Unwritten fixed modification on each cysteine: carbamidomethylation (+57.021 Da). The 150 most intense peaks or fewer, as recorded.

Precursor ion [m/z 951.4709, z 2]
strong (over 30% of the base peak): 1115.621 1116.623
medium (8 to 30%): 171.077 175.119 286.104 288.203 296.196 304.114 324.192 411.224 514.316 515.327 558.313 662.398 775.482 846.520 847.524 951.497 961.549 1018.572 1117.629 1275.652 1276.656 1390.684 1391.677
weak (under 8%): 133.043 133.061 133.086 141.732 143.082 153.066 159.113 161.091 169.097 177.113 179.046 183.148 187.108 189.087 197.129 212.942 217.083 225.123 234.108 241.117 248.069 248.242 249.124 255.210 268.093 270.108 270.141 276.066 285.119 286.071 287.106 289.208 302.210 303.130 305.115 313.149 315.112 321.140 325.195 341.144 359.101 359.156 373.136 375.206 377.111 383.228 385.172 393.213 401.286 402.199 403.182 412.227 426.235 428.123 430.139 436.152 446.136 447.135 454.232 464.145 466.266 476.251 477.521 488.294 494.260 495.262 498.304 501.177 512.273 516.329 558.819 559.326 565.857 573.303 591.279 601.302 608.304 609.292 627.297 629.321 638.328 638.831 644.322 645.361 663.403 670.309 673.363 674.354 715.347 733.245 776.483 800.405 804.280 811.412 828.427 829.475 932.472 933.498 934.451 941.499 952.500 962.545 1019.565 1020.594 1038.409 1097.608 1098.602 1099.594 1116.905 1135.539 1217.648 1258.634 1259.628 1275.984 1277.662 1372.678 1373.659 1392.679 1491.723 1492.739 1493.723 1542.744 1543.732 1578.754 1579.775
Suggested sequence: (-17.03)-QLVSTDCPGDALFNLLR (99%)
Molecular formula: C83H132N22O27S
Intensity explained: 81%
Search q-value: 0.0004
Labelled peaks: 133.04 = imm(C(cam)), 159.11 = internal VS-28, 161.09 = internal ST-28, 169.10 = internal VS-18, 171.08 = internal ST-18, 175.12 = y1, 187.11 = internal VS, 189.09 = internal ST, 197.13 = a2, 217.08 = internal TD, 225.12 = b2, 248.07 = internal DC-28, 270.11 = internal PGD, 276.07 = internal DC, 286.10 = internal STD-18, 287.11 = internal STD-18 M+1, 288.20 = y2, 289.21 = y2 M+1, 296.20 = a3, 304.11 = internal STD, 305.12 = internal STD M+1, 315.11 = internal CPG, 324.19 = b3, 325.20 = b3 M+1, 341.14 = internal PGDA, 359.10 = internal TDC-18, 377.11 = internal TDC, 383.23 = a4, 393.21 = b4-18, 401.29 = y3, 403.18 = internal VSTD, 411.22 = b4, 412.23 = b4 M+1, 430.14 = internal DCPG, 454.23 = internal PGDAL, 464.15 = internal STDC, 494.26 = b5-18, 495.26 = b5-18 M+1, 498.30 = y4-17, 512.27 = b5, 515.33 = y4, 516.33 = y4 M+1, 558.31 = y10^2, 558.82 = y10^2 M+1, 601.30 = internal PGDALF, 609.29 = b6-18, 627.30 = b6, 629.32 = y11-18^2, 638.33 = y11^2, 638.83 = y11^2 M+1, 662.40 = y5, 663.40 = y5 M+1, 775.48 = y6, 776.48 = y6 M+1, 846.52 = y7, 847.52 = y7 M+1, 961.55 = y8, 962.55 = y8 M+1, 1018.57 = y9, 1097.61 = y10-18, 1098.60 = y10-17, 1115.62 = y10, 1116.62 = y10 M+1, 1117.63 = y10 M+2, 1258.63 = y11-17, 1259.63 = y11-17 M+1, 1275.65 = y11, 1276.66 = y11 M+1, 1277.66 = y11 M+2, 1372.68 = y12-18, 1373.66 = y12-17, 1390.68 = y12, 1391.68 = y12 M+1, 1392.68 = y12 M+2, 1491.72 = y13, 1492.74 = y13 M+1, 1578.75 = y14

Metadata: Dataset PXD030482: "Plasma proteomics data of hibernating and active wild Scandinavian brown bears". Biological source: Ursus arctos arctos. Conditions of this sample: material: blood plasma (EDTA); extract: 50K MWCO filter permeate. Protein digestion was performed with trypsin. Instrument used: Q Exactive HF. Fragmentation used: HCD.